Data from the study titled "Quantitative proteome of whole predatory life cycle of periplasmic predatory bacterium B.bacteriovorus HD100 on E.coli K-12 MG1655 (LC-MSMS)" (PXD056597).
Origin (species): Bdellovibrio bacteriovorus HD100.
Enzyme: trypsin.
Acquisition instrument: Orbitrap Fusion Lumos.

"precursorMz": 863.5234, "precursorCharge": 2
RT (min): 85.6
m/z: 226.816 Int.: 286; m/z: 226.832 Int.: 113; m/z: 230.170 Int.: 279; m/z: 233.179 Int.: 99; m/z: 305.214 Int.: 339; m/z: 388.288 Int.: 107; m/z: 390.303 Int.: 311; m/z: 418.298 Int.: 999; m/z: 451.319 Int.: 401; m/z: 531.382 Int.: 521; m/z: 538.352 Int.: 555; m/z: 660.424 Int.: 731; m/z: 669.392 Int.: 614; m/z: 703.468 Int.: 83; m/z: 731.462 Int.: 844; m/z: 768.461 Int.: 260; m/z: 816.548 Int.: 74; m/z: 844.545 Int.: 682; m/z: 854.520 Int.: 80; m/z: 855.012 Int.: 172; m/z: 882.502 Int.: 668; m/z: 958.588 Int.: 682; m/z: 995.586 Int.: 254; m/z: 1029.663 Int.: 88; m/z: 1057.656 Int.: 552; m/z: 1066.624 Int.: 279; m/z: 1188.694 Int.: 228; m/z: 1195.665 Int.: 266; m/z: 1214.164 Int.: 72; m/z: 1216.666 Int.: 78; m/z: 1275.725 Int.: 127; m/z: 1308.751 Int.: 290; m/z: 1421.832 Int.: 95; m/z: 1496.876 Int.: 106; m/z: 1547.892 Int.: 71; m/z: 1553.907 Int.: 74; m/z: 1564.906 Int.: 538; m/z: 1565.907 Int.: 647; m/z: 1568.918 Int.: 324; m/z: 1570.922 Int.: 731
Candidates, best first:
- (+304.21)-LIEAINVMSK(+304.21)	0.99
Mods: a TMTpro tag on the N-terminus and a TMTpro tag on K10
Elemental formula: C65[13C]14H138N14[15N]4O21S
Calculated monoisotopic mass: 1725.0356 Da
Error: -1.9 ppm
Share of listed intensity explained: 74%
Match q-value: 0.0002
Protein: Methyl-accepting chemotaxis protein (Bd3092, Q6MIQ9)
Protein's organism: Bdellovibrio bacteriovorus
Neutral mass: 1725.032 Da
Assigned peaks:
* 305.214 = cleaved tag
* 390.303 = a1
* 418.298 = b1
* 451.319 = y1
* 531.382 = b2
* 538.352 = y2
* 660.424 = b3
* 669.392 = y3
* 703.468 = a4
* 731.462 = b4
* 768.461 = y4
* 816.548 = a5
* 844.545 = b5
* 854.520 = prec-H2O++
* 855.012 = prec-NH3++
* 882.502 = y5
* 958.588 = b6
* 995.586 = y6
* 1029.663 = a7
* 1057.656 = b7
* 1066.624 = y7
* 1188.694 = b8
* 1195.665 = y8
* 1275.725 = b9
* 1308.751 = y9